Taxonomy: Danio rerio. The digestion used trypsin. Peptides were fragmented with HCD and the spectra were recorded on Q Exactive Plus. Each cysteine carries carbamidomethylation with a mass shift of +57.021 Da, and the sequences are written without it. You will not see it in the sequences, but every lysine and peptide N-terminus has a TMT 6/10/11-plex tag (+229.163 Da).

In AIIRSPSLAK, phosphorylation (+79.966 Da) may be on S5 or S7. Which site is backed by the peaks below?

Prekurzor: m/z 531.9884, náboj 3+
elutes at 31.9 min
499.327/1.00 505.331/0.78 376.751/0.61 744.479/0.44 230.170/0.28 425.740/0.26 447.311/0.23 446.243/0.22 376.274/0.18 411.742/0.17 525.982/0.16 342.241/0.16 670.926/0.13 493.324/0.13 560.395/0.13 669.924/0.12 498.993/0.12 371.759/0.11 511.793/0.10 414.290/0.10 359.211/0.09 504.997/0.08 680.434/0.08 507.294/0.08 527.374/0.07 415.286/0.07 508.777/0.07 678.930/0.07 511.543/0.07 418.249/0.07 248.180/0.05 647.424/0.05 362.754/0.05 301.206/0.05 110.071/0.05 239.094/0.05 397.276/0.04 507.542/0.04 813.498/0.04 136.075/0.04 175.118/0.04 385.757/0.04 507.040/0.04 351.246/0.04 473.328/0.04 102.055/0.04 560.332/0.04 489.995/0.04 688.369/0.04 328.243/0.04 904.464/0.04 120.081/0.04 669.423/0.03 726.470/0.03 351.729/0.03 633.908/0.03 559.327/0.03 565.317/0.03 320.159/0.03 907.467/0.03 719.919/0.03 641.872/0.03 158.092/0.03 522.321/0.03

Placement on S5 fits b5²⁺ at 425.740, y4 at 647.424 and y5 at 744.479; placement on S7 does not. Site assignment: S5 (AIIRS[Phospho]PSLAK).

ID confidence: 0.99
Explained peaks:
cleaved tag: 230.170
b1: 301.206
b4²⁺: 342.241
y1: 376.274
b5-H3PO4²⁺: 376.751
b2: 414.290
b5²⁺: 425.740
y2: 447.311
precursor-H3PO4³⁺: 499.327
b7-H2O²⁺: 508.777
precursor-H2O³⁺: 525.982
b3: 527.374
y3: 560.395
b8-H2O²⁺: 565.317
y4: 647.424
y5-H2O: 726.470
y5: 744.479
y6-H3PO4: 813.498